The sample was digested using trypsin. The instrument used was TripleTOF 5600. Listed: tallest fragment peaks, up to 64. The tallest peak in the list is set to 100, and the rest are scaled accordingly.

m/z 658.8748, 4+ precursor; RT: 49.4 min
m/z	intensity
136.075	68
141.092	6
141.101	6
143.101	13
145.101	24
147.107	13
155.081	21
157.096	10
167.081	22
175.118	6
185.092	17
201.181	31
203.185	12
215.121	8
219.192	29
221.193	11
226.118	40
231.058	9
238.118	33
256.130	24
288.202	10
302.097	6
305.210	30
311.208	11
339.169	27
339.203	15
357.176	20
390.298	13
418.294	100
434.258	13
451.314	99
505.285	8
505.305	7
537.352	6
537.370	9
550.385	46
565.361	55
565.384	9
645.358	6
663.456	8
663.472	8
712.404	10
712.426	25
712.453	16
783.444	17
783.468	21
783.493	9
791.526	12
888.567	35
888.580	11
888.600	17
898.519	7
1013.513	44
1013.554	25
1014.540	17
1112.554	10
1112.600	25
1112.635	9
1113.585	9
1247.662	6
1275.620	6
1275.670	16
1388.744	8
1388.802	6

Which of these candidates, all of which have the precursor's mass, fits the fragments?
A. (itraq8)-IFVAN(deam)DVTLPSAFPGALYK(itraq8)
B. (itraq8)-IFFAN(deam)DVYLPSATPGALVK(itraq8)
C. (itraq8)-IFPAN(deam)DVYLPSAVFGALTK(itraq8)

B: (itraq8)-IFFAN(deam)DVYLPSATPGALVK(itraq8). The number of matched b and y ions is 3 for A, 13 for B and 3 for C.

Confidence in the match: 0.95
Peak identities: b1 418.294, y1 451.314, imm(Y) 136.075, b2 565.361, y2 550.385, b6 1013.513, PGA internal 226.118, PSA-H2O internal 238.118, cleaved tag 305.210, b3 712.426, b7 1112.600, PSA internal 256.130, PS-H2O internal 167.081, PG internal 155.081, b4 783.468, PSAT internal 357.176, PS internal 185.092, b8 1275.670, PGAL internal 339.203, a1 390.298, y5 791.526, y6 888.580, PS-CO internal 157.096, a2 537.370, N(deam)D internal 231.058, y3 663.472, b9 1388.744, AN(deam)D internal 302.097, a8 1247.662